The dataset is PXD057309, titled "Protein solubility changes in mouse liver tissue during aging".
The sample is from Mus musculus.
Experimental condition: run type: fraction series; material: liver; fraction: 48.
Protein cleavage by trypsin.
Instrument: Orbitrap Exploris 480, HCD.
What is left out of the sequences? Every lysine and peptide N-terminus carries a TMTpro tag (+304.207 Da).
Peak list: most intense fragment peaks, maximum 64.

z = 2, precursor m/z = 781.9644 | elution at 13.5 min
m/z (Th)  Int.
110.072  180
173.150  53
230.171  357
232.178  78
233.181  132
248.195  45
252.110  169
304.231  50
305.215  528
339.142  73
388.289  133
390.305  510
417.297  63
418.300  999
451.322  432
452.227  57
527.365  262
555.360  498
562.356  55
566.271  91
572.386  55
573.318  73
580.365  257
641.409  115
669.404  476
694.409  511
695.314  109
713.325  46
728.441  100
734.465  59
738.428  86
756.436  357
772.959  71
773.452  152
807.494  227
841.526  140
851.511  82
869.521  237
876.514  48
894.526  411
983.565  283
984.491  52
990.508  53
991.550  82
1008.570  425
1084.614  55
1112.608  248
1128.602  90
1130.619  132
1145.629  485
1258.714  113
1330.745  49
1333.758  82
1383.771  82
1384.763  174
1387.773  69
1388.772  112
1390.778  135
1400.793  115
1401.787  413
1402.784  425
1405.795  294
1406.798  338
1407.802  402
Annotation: 451.322 -> y1, 580.365 -> y2, 694.409 -> y3, 807.494 -> y4, 894.526 -> y5, 1008.570 -> y6, 1145.629 -> y7, 573.318 -> y7²⁺, 418.300 -> b1, 555.360 -> b2, 669.404 -> b3, 756.436 -> b4, 869.521 -> b5, 983.565 -> b6, 1112.608 -> b7, 562.356 -> y2-H2O, 876.514 -> y5-H2O, 991.550 -> y6-NH3, 1128.602 -> y7-NH3, 738.428 -> b4-H2O, 851.511 -> b5-H2O, 390.305 -> a1, 527.365 -> a2, 641.409 -> a3, 728.441 -> a4, 841.526 -> a5, 1084.614 -> a7, 772.959 -> precursor-H2O²⁺, 773.452 -> precursor-NH3²⁺, 252.110 -> int(HN), 339.142 -> int(HNS), 452.227 -> int(HNSL), 110.072 -> imm(H), 305.215 -> tag ion
Putative peptide: LHNSLNEK (near certain)
Formula: C56[13C]14H117N15[15N]4O20
Monoisotopic mass: 1561.9073 Da
Precursor error: +4.4 ppm
Matched intensity: 67%
Protein: E3 UFM1-protein ligase 1 (Ufl1, Q8CCJ3)
Position in protein: 625-632
Organism: Mus musculus
Observed mass: 1561.914 Da
Residues the ladder does not order: none